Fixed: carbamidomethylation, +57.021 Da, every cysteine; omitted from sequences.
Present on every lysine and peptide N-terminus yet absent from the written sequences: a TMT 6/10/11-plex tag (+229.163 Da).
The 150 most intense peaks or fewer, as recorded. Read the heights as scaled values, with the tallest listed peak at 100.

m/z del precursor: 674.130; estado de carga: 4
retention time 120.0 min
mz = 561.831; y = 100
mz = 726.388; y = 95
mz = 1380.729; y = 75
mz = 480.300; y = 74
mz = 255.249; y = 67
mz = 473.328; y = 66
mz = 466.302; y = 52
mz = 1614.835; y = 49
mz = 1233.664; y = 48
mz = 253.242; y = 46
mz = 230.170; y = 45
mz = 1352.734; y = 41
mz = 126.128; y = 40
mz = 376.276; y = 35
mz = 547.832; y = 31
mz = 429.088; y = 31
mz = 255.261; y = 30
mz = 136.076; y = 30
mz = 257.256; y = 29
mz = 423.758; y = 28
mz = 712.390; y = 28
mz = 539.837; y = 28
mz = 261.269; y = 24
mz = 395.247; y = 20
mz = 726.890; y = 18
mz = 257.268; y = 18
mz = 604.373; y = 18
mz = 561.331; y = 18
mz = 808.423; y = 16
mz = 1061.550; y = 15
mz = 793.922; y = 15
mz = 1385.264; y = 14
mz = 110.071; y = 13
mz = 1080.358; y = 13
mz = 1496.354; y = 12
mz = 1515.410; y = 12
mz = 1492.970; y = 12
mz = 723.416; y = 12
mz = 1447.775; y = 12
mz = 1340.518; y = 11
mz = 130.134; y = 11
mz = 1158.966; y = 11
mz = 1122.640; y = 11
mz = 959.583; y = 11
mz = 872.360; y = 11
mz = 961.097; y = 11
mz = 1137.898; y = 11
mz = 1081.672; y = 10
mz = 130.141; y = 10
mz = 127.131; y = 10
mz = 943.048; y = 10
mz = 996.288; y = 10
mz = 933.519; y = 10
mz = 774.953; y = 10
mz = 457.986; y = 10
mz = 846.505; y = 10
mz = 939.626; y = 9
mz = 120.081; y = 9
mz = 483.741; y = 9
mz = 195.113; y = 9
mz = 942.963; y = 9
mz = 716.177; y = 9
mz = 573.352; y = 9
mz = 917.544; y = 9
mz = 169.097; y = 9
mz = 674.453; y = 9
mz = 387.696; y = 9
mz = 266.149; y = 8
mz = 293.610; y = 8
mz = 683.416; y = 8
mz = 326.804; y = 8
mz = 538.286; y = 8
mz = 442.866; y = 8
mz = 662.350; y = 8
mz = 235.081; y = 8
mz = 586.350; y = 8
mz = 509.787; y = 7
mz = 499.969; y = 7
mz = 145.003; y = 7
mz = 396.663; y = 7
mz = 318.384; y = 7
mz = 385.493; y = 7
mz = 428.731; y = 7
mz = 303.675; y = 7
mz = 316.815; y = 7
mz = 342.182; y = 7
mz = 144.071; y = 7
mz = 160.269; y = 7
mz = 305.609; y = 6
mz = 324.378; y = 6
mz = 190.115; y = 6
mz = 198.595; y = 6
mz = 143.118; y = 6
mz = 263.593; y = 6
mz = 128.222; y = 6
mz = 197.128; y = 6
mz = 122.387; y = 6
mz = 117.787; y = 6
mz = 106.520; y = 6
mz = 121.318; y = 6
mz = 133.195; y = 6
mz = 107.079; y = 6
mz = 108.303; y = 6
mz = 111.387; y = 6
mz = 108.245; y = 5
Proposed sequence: SNCKPSTFAYPPALEVPK
Estimated confidence: 0.90
Molecular formula: C115[13C]12H200N25[15N]3O33S
Monoisotopic mass: 2692.4867 Da
Matched intensity: 33%
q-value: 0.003
Annotated peaks: 376.28 = y1; 473.33 = y2; 1233.66 = b7; 1380.73 = b8; 726.39 = b9 2+; 1614.84 = b10; 1061.55 = b15 2+; 1352.73 = a8; 266.15 = PPA internal; 120.08 = imm(F); 136.08 = imm(Y); 230.17 = intact tag; 126.13 = reporter ion; 127.13 = reporter ion; 130.13 = reporter ion; 130.14 = reporter ion; 726.89 = b9 2+ isotope

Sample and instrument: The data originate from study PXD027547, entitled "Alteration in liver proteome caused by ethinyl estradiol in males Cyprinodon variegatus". The sample is from Cyprinodon variegatus. Experimental condition: run type: fraction series; material: liver; sex: male; TMT mix: 5 ethinyl estradiol 100 ng/L pools and 5 solvent control (DMSO) pools; time: 7 days exposure. Proteins were proteolysed with trypsin. Instrument | LTQ Orbitrap Elite.